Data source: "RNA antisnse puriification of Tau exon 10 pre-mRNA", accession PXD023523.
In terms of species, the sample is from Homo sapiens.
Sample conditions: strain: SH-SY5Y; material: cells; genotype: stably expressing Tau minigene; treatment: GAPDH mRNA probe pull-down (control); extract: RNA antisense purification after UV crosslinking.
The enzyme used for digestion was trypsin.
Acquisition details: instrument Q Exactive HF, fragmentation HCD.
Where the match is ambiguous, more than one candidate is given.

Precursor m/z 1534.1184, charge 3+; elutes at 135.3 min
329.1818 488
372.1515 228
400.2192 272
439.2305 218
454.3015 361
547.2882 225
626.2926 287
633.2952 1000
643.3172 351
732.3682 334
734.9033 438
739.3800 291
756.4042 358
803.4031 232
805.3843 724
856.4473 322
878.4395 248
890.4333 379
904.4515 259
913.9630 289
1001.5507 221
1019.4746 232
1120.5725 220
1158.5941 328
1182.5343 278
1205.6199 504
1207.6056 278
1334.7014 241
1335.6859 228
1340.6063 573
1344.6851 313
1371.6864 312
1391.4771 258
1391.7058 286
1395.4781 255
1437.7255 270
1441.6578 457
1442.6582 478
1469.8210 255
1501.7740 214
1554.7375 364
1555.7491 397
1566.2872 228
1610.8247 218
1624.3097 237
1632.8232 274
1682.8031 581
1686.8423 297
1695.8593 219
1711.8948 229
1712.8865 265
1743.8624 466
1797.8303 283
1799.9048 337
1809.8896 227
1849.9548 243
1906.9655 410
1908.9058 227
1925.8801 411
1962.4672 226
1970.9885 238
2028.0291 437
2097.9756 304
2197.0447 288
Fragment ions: none made
Best hit: unidentified
Neutral mass: 4599.333 Da